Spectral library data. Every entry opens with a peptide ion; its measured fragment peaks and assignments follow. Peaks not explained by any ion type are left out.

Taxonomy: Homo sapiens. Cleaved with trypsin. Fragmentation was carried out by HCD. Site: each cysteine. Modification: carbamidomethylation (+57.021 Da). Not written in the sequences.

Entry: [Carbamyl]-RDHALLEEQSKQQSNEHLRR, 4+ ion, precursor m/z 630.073
[175.119,70] [y1+] [215.139,10] [internal-LE-CO] [226.603,36] [b3++] [243.133,12] [internal-LE]
[257.124,8] [internal-QQ] [262.122,73] [b4++] [291.186,11] [y4++] [315.140,12] [b2+]
[318.663,70] [b5++] [375.206,11] [b6++] [435.177,11] [b3-NH3+] [439.729,37] [b7++]
[452.200,60] [b3+] [504.248,8] [b8++] [506.214,26] [b4-NH3+] [523.234,100] [b4+]
[584.302,49] [y9++] [608.327,9] [a5+] [619.298,31] [b5-NH3+] [636.321,61] [b5+]
[648.352,23] [y10++] [648.851,23] [y10++ isotope] [683.353,12] [y11-NH3++] [683.856,19] [y11-NH3++ isotope]
[691.866,70] [y11++] [692.364,71] [y11++ isotope] [732.378,11] [b6-NH3+] [746.893,8] [y12-H2O++]
[747.384,23] [y12-NH3++] [747.885,26] [y12-NH3++ isotope] [749.408,21] [b6+] [755.896,66] [y12++]
[811.907,28] [y13-NH3++] [820.421,65] [y13++] [861.421,30] [b7-NH3+] [875.935,32] [y14-H2O++]
[876.425,38] [y14-NH3++] [884.940,71] [y14++] [932.978,11] [y15-NH3++] [941.475,42] [y15++]
Assignment confidence: 99%